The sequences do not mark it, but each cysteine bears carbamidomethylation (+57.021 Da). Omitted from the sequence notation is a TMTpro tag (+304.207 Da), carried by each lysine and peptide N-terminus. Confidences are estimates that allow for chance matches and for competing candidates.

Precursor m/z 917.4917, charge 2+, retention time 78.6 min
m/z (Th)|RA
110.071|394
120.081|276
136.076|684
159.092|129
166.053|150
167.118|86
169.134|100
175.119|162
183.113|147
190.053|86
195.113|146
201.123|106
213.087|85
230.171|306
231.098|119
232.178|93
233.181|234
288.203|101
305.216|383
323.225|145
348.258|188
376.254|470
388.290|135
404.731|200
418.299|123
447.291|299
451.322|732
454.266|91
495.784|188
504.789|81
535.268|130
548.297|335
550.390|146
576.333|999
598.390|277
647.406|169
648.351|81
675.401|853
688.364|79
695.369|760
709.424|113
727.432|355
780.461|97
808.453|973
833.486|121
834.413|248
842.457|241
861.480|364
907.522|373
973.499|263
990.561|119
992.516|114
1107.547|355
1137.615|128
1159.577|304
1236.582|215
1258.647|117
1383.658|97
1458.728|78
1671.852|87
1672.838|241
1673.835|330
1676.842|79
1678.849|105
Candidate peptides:
* AAEVWMDEFK - firm
Mods: only the fixed ones
Chemical formula: C72[13C]14H130N14[15N]4O23S
Monoisotopic mass: 1832.9628 Da
Precursor mass error: +3.3 ppm
Protein match: Polypeptide N-acetylgalactosaminyltransferase 12 (GALNT12, Q8IXK2)
Position in protein: 383-392
Precursor neutral mass: 1832.969 Da
Residues whose order the peaks leave open: none
Fragment assignments: 120.081 -> immonium F; 159.092 -> immonium W; 305.216 -> whole tag; 348.258 -> a(1); 376.254 -> b(1); 447.291 -> b(2); 451.322 -> y(1); 576.333 -> b(3); 598.390 -> y(2); 647.406 -> a(4); 675.401 -> b(4); 709.424 -> y(3)-H2O; 727.432 -> y(3); 833.486 -> a(5); 842.457 -> y(4); 861.480 -> b(5); 973.499 -> y(5); 992.516 -> b(6); 1107.547 -> b(7); 1159.577 -> y(6); 1236.582 -> b(8); 1258.647 -> y(7); 1383.658 -> b(9); 1458.728 -> y(9)

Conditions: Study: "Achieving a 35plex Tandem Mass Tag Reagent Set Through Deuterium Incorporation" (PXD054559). Sampled organism(s): Homo sapiens. Conditions of this sample: material: cells. The digestion used trypsin. Ions fragmented via HCD.